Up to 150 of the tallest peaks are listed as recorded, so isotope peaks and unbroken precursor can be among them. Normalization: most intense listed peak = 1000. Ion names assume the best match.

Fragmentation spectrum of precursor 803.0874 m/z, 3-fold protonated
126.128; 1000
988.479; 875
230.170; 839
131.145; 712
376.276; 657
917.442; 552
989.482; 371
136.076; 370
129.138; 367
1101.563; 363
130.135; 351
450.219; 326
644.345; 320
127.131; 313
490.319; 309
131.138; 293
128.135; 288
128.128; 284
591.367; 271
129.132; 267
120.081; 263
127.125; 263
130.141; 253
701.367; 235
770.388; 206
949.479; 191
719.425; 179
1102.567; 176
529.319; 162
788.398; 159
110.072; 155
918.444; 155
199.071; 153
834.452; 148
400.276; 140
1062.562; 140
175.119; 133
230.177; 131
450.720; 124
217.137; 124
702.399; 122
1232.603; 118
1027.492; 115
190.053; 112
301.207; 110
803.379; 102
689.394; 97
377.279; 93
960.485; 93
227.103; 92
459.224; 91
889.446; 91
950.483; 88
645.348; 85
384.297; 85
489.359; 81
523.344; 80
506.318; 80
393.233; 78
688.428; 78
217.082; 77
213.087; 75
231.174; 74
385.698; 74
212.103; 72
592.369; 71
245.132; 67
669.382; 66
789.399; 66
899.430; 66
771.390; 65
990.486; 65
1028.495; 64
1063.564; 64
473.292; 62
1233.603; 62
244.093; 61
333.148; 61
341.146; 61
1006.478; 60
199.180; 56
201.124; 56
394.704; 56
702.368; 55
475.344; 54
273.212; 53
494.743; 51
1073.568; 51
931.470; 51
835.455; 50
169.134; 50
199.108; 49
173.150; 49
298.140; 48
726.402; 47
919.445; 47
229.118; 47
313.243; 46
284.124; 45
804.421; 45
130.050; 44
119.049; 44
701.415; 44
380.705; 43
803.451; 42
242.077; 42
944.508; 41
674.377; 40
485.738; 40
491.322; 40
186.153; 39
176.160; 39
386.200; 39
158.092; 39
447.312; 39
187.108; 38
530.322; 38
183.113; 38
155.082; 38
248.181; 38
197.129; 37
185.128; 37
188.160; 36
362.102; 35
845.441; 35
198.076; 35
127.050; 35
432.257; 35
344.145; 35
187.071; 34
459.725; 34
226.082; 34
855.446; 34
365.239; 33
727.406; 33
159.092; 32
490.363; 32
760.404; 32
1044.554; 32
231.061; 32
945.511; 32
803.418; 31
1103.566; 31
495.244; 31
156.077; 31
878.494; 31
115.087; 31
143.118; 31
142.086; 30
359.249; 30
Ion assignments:
ion	m/z
y1	376.276
y2	490.319
y3	591.367
y4	719.425
y5	834.452
y6	949.479
y7	1062.562
b1	301.207
b2	400.276
b3	529.319
b4	644.345
b5	701.367
b6	788.398
b7	917.442
b8	988.479
b9	1101.563
b10	1232.603
y1-17	359.249
y2-17	473.292
y4-18	701.415
y4-17	702.399
y6-18	931.470
y7-18	1044.554
b6-18	770.388
b7-18	899.430
a1	273.212
a6	760.404
a7	889.446
a8	960.485
a9	1073.568
int AL	185.128
int SE-18	199.071
int VE-28	201.124
int SE	217.082
int LM-28	217.137
int VE	229.118
int DD	231.061
int DQ	244.093
int LM	245.132
int VEN[+0.9840]	344.145
tag ion	230.170
reporter	126.128
reporter	127.125
reporter	127.131
reporter	128.128
reporter	128.135
reporter	129.132
reporter	129.138
reporter	130.135
reporter	130.141
reporter	131.138
reporter	131.145
tag ion isotope	231.174
y1 isotope	377.279
y2 isotope	491.322
b3 isotope	530.322
y3 isotope	592.369
b4 isotope	645.348
b5 isotope	702.368
b6-18 isotope	771.390
b6 isotope	789.399
y5 isotope	835.455
b7 isotope	918.444
b7 2nd isotope	919.445
y6 isotope	950.483
b8 isotope	989.482
b8 2nd isotope	990.486
y7 isotope	1063.564
b9 isotope	1102.567
b9 2nd isotope	1103.566
b10 isotope	1233.603
Leading candidate: [+229.1629]-AVEN[+0.9840]GSEALMILDDQTNK[+229.1629]
Confidence: 0.99
Alternatives: none
PTMs: a TMT 6/10/11-plex tag on the N-terminus, deamidation on N4 and a TMT 6/10/11-plex tag on K18 | Chemical formula: C96[13C]8H173N23[15N]2O37S | Theoretical neutral mass: 2406.2354 Da | Share of listed intensity explained: 72% | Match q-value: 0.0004 | Species: Homo sapiens

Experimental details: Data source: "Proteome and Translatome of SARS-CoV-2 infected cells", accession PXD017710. The sample under study is from Homo sapiens. Sample details: run type: fraction series; material: cells; fraction: 3. Digest: trypsin. Recorded with HCD fragmentation (instrument: Q Exactive HF).